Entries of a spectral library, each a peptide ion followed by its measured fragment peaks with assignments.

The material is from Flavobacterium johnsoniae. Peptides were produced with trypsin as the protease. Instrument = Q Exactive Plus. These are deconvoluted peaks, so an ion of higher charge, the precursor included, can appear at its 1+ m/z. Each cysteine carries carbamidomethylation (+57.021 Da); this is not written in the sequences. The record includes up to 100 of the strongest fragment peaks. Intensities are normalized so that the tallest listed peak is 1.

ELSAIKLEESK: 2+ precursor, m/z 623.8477
86.097: 0.25 <immonium L/I>
87.056: 0.03
87.217: 0.03
89.148: 0.04
101.072: 0.04
102.056: 0.10 <a1>
110.072: 0.06
120.081: 0.08
129.103: 0.55 <y1-H2O>
130.087: 0.04 <y1-NH3>
136.076: 0.17
147.113: 0.24 <y1>
159.077: 0.05 <SA internal>
175.119: 0.04
177.103: 0.13
178.054: 0.12
190.121: 0.03
197.130: 0.15
199.107: 0.04
199.180: 0.04
210.025: 0.07
215.140: 0.75 <a2>
216.137: 0.06 <y2-H2O>
218.150: 0.10
225.124: 0.09 <b2-H2O>
234.145: 0.40 <y2>
243.135: 0.10 <b2>
272.161: 0.06 <LSA internal>
285.130: 0.04
312.155: 0.12 <b3-H2O>
319.140: 0.04
330.167: 0.08 <b3>
345.181: 0.08 <y3-H2O>
365.182: 0.09
381.817: 0.04
383.194: 0.14 <b4-H2O>
401.203: 0.05 <b4>
500.274: 0.05 <KLEE internal>
502.785: 0.34 <y9^2+>
513.337: 0.07
535.982: 0.05
559.320: 0.07
605.316: 0.31 <y5>
626.432: 0.06
715.413: 0.04
733.409: 0.38 <y6>
817.441: 0.12
842.512: 0.55
846.498: 0.23 <y7>
917.538: 0.09 <y8>
986.543: 0.06 <y9-H2O>
1004.566: 0.79 <y9>
1106.932: 0.05
1228.683: 0.49
1245.702: 1.00
Estimated confidence: near certain, 99%

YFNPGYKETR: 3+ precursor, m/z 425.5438
91.055: 0.04
92.017: 0.06
97.745: 0.02
110.678: 0.02
119.049: 0.07
120.081: 0.28 <immonium F>
120.099: 0.02
129.102: 0.12
136.066: 0.03
136.076: 0.65 <immonium Y>
136.085: 0.02
144.048: 0.17
147.112: 0.05
155.070: 0.12
158.033: 0.03
175.118: 0.04 <y1>
178.053: 1.00
187.144: 0.11
187.160: 0.03
217.096: 0.05
250.017: 0.09
262.118: 0.04 <FN internal>
276.166: 0.05 <y2>
283.144: 0.07 <a2>
405.209: 0.06 <y3>
478.241: 0.03
482.744: 0.06 <y8^2+>
514.647: 0.03
565.180: 0.03
603.300: 0.03
603.394: 0.03
727.372: 0.03
745.323: 0.03
753.384: 0.05 <y6>
755.191: 0.03
766.333: 0.03
850.441: 0.69 <y7>
1059.578: 0.11
Estimated confidence: near certain, 99%